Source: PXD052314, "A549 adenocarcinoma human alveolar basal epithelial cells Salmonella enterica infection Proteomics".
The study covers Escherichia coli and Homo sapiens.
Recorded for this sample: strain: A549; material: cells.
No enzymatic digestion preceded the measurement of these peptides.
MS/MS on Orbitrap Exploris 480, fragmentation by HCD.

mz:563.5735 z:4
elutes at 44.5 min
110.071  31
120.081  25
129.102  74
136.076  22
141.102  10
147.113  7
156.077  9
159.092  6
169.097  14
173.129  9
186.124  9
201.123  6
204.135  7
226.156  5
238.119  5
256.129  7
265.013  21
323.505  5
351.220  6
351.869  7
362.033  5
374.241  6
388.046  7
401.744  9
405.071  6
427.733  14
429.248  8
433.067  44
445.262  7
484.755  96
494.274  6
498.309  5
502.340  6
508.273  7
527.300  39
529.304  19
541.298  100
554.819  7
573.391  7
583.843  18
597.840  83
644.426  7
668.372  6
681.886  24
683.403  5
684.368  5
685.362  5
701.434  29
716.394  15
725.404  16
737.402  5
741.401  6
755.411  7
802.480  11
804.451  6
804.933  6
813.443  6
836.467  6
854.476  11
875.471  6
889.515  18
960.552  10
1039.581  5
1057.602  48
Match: RDGRGALQNIIPASTGAAKAVGK
Conf.: 99%
Close rivals: none in contention
Molecular formula: C95H167N33O30 | Error: +4.1 ppm | Share of listed intensity explained: 64% | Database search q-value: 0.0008 | From protein: Glyceraldehyde-3-phosphate dehydrogenase (GAPDH, P04406) | Protein positions: 197-219 | Precursor neutral mass: 2250.265 Da | Order not fixed by the main ion series: R1-Q8, G16-A18, A20-V21
Assignments:
- 129.102: y1-H2O
- 141.102: int(PA-CO)
- 147.113: y1
- 156.077: b3-H2O²⁺
- 169.097: int(PA)
- 186.124: y2-H2O
- 204.135: y2
- 238.119: int(PAS-H2O)
- 256.129: int(PAS)
- 323.505: b9³⁺
- 351.220: y8²⁺
- 374.241: y4
- 401.744: y9²⁺
- 427.733: b8²⁺
- 445.262: y10²⁺
- 484.755: b9²⁺
- 502.340: y5
- 529.304: y12²⁺
- 541.298: b10²⁺
- 597.840: b11²⁺
- 681.886: b13²⁺
- 701.434: y8
- 716.394: b14-H2O²⁺
- 725.404: b14²⁺
- 802.480: y9
- 875.471: b18²⁺
- 889.515: y10
- 960.552: y11
- 1057.602: y12